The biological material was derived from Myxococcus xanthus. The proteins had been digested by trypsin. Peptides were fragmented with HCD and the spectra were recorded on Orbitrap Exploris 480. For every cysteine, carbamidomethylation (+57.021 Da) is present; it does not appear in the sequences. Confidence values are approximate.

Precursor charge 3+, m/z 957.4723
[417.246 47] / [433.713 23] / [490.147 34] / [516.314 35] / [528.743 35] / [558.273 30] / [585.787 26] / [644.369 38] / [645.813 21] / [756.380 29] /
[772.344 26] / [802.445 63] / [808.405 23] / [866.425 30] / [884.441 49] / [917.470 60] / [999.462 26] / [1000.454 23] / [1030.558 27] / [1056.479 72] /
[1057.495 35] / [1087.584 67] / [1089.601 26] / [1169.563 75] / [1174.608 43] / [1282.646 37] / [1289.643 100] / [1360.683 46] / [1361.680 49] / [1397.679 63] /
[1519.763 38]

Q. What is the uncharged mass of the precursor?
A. That works out to 2869.395 Da: (m/z − 1.00728) × 3.

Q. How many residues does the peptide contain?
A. It has 27 residues.

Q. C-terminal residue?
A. R, arginine.

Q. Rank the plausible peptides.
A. HFEGAQTLDGLLDLADSGLDSAQVLER
Certainty: very strong, 99%
Could also be: none

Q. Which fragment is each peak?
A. 417.246 (y3) | 516.314 (y4) | 644.369 (y5) | 802.445 (y7) | 917.470 (y8) | 1030.558 (y9) | 1087.584 (y10) | 1174.608 (y11) | 1289.643 (y12) | 1360.683 (y13) | 884.441 (b8) | 999.462 (b9) | 1056.479 (b10) | 528.743 (b10++) | 1169.563 (b11) | 1282.646 (b12) | 1397.679 (b13) | 866.425 (b8-H2O) | 433.713 (b8-H2O++) | 1361.680 (y13 isotope)

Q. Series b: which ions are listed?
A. b8, b9, b10, b11, b12 and b13.

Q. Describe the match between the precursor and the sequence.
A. The calculated m/z comes out at 957.4771, for an error of -5.0 ppm.

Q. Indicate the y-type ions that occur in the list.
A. y3, y4, y5, y7, y8, y9, y10, y11, y12 and y13.